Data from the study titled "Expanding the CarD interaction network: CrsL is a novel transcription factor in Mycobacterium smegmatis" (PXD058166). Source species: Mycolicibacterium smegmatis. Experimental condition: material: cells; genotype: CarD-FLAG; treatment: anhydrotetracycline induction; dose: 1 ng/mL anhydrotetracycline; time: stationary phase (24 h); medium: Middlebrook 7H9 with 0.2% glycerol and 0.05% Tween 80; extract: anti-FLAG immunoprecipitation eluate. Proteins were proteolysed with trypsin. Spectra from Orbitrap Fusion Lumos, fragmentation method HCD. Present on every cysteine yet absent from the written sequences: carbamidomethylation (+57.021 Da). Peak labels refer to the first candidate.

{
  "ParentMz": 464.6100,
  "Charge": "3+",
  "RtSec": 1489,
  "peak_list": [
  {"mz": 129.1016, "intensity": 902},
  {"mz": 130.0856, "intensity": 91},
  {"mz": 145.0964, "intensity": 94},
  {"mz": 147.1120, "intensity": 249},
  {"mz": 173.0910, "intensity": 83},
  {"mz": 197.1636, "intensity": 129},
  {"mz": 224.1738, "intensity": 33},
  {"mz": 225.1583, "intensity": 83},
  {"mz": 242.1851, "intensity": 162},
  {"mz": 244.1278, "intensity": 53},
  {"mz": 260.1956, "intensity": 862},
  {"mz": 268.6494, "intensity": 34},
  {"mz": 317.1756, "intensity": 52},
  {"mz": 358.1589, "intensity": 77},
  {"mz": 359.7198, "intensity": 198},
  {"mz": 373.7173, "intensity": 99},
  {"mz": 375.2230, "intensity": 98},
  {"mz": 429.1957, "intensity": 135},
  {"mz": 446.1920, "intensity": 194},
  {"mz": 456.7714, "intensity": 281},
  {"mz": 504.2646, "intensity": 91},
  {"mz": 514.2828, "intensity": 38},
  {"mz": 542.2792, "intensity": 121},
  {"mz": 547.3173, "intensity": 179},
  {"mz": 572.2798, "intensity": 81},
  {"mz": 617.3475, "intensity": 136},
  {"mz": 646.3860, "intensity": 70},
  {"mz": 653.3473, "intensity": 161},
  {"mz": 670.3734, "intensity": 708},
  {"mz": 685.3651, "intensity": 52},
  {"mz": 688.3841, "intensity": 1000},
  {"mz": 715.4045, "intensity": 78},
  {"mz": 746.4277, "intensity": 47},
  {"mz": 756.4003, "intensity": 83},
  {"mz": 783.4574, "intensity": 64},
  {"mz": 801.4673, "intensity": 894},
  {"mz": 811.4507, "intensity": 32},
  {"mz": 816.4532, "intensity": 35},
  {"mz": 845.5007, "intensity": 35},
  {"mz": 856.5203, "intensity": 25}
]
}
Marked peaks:
  547.3173 y5
  373.7173 b6^2
  646.3860 y6
  317.1756 b5^2
  746.4277 b6
  845.5007 b7
  268.6494 b4^2
  856.5203 y8
ID: HLREPIVTALSR
Estimated confidence: fairly confident
Calculated monoisotopic mass: 1390.8045 Da
Precursor mass error: +2.6 ppm
Explained intensity: 7%
Cleavages seen: 4 of 11
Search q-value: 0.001
Organism: Mycolicibacterium smegmatis
Neutral mass: 1390.808 Da
Probably co-isolated: KLALEDLK (2+, m/z 465.29): y1 147.1120, b2 242.1851, y2 260.1956, y3 375.2230, y4 504.2646, y5 617.3475, b6 670.3734, y6 688.3841, b7 783.4574, y7 801.4673